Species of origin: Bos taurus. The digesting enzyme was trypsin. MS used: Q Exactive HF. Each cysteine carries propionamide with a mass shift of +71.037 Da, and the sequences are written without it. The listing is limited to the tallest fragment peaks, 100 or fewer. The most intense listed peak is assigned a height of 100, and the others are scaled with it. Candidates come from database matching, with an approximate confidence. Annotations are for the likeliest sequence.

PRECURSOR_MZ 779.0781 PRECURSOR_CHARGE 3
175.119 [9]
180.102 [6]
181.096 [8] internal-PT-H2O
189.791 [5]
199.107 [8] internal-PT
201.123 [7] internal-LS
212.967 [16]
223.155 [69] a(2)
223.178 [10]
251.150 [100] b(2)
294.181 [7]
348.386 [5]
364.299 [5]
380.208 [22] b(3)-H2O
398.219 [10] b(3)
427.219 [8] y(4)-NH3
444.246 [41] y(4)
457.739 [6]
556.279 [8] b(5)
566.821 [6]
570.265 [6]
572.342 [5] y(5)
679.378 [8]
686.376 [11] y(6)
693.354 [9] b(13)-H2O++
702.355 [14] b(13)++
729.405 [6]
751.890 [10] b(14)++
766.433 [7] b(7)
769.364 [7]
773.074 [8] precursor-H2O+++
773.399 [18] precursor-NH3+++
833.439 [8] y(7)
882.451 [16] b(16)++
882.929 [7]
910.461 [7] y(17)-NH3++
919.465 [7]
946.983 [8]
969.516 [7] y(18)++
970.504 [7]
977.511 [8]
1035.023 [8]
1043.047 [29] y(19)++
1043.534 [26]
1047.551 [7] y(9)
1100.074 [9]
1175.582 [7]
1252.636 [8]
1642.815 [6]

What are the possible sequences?
HLFTGPILSGHQDVFNKPTLN
Match confidence: high

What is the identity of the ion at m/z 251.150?
Peak at m/z 251.150, assigned b(2): the first 2 residues (HL), charge 1+.